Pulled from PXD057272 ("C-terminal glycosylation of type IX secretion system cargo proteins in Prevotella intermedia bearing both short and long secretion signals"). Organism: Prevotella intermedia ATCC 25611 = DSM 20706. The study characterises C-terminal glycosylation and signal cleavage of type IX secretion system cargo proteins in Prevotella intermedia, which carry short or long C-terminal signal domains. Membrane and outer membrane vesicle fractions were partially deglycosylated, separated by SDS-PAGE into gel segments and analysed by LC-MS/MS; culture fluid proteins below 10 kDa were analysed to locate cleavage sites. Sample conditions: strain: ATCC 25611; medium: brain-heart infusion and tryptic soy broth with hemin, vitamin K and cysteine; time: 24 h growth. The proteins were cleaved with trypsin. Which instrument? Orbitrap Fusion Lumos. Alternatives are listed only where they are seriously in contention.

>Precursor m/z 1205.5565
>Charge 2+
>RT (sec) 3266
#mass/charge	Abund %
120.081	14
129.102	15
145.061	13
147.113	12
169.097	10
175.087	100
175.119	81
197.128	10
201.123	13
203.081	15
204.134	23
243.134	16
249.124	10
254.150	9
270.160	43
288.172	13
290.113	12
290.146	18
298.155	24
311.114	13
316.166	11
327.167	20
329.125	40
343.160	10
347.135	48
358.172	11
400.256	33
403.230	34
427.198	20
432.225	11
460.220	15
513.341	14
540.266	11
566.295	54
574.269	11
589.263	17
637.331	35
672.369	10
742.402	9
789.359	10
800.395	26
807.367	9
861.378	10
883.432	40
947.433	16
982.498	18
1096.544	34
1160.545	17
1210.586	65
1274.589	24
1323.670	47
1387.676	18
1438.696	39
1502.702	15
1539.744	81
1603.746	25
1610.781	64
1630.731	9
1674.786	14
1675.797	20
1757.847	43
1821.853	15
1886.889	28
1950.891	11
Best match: GSW[+15.9949]IEFATDINNVM[+15.9949]YAYIDR - probable
Formula: C108H156N26O35S
Monoisotopic mass: 2409.0947 Da
Precursor mass error: +1.5 ppm
Intensity explained: 68%
Bonds covered: 17 of 19
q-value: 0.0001
Protein: DNA-directed RNA polymerase (rpoB, K4LMZ7)
Residues: 164-183
Protein's organism: Prevotella intermedia
Neutral mass: 2409.098 Da
Stretches of unproven order: G1-S2, N12-V13
Fragment assignments: 120.08 = Imm-F; 145.06 = b2; 175.12 = y1; 290.15 = y2; 329.13 = b3-H2O; 343.16 = internal DIN; 347.14 = b3; 403.23 = y3; 432.23 = a4; 460.22 = b4; 566.30 = y4; 589.26 = b5; 637.33 = y5; 789.36 = b7-H2O; 800.40 = y6; 807.37 = b7; 883.43 = y7-CH4SO; 947.43 = y7; 982.50 = y8-CH4SO; 1096.54 = y9-CH4SO; 1160.55 = y9; 1210.59 = y10-CH4SO; 1274.59 = y10; 1323.67 = y11-CH4SO; 1387.68 = y11; 1438.70 = y12-CH4SO; 1502.70 = y12; 1539.74 = y13-CH4SO; 1603.75 = y13; 1610.78 = y14-CH4SO; 1674.79 = y14; 1675.80 = y14 13C; 1757.85 = y15-CH4SO; 1821.85 = y15; 1886.89 = y16-CH4SO; 1950.89 = y16